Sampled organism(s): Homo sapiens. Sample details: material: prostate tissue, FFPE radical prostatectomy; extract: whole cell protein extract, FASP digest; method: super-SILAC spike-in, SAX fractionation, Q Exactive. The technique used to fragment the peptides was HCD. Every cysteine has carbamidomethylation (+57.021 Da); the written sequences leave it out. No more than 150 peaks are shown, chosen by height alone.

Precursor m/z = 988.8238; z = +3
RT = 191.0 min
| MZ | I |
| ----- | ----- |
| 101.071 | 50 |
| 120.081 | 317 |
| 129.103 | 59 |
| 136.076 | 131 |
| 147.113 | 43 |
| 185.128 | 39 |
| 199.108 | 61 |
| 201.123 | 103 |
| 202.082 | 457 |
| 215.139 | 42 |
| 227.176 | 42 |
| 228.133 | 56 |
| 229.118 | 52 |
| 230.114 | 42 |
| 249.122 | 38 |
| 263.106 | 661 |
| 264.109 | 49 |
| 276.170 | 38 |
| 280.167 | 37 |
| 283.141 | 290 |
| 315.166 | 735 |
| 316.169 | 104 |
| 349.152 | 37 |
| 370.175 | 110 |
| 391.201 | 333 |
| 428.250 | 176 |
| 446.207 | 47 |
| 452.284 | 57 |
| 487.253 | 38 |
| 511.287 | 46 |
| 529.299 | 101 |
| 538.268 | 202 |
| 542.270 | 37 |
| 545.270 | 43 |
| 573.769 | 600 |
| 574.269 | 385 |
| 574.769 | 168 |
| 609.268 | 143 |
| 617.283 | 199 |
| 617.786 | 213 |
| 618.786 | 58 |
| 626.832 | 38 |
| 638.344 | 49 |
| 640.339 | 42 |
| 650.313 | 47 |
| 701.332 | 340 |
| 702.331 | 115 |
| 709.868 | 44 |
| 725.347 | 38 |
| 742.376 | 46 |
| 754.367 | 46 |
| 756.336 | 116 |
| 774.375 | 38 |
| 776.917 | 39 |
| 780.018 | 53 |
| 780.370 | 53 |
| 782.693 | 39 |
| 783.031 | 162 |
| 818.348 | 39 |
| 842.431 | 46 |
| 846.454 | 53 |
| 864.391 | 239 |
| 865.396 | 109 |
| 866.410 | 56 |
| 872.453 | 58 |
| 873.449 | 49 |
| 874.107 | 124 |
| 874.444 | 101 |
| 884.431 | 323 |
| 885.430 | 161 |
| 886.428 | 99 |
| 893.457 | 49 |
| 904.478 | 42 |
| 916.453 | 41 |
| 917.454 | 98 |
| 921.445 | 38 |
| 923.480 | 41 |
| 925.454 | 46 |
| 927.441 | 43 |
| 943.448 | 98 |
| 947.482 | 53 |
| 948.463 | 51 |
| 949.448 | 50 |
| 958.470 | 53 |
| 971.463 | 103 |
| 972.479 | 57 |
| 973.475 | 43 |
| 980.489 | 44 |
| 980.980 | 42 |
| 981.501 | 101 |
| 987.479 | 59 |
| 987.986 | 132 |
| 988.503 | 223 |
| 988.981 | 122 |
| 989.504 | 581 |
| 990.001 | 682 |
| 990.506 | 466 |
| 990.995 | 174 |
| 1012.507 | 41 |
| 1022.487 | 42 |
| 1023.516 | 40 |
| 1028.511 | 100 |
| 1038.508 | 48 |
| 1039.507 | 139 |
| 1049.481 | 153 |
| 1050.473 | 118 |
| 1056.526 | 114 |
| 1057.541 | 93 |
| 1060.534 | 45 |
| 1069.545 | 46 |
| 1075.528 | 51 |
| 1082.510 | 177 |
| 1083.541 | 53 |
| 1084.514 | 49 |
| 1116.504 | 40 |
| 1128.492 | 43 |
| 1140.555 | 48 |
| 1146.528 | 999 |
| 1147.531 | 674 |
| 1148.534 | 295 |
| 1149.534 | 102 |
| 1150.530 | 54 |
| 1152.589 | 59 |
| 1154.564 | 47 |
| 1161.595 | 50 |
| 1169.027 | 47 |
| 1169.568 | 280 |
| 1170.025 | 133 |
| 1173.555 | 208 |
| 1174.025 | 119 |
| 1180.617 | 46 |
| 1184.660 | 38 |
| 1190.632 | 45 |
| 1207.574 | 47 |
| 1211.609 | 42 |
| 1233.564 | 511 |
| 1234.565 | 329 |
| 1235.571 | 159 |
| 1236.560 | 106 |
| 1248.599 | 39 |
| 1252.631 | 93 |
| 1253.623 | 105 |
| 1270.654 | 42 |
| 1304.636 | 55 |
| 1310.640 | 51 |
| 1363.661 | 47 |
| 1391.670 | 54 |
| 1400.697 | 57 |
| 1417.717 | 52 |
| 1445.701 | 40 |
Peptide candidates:
1. SNLLTQDNGILTFSNLSPGQYYFKPM[+15.9949], high, 99%
Modifications: oxidation on M26 | Theoretical neutral mass: 2963.4375 Da | Error: +4.1 ppm | Share of listed intensity explained: 59% | Backbone bonds with an ion: 17 of 25 | Residues whose order the peaks leave open: S1-N2, D7-G9, L11-T12, S14-L16, G19-Q20, P25-M26
Peak assignments:
ion	m/z
y2	263.106
y3	391.201
y4	538.268
y5	701.332
y6	864.391
y8	1049.481
y9	1146.528
y9(2+)	573.769
y10	1233.564
y10(2+)	617.283
y20(2+)	1154.564
b2	202.082
b3	315.166
b4	428.250
b5	529.299
b9	943.448
b10	1056.526
b12	1270.654
b13	1417.717
y2-CH4SO	199.108
y10-CH4SO	1169.568
b5-H2O	511.287
b6-NH3	640.339
b7-H2O	754.367
b10-H2O	1038.508
b10-NH3	1039.507
b11-NH3	1152.589
b12-NH3	1253.623
b13-NH3	1400.697
b25-NH3(2+)	1391.670
int. LS	201.123
int. LT	215.139
int. LL	227.176
int. NL	228.133
int. TQ	230.114
int. TF	249.122
int. FK	276.170
int. PGQ	283.141
int. FSN	349.152
int. SPGQ	370.175
int. PGQY	446.207
int. PGQYY	609.268
int. PGQYYF	756.336
immonium Q	101.071
immonium F	120.081
immonium Y	136.076
y2+i	264.109
b3+i	316.169
y9(2+)+i	574.269
y9(2+)+2i	574.769
y10(2+)+i	617.786
y5+i	702.331
y6+i	865.396
y9+i	1147.531
y9+2i	1148.534
y9+3i	1149.534
y10+i	1234.565
y10+2i	1235.571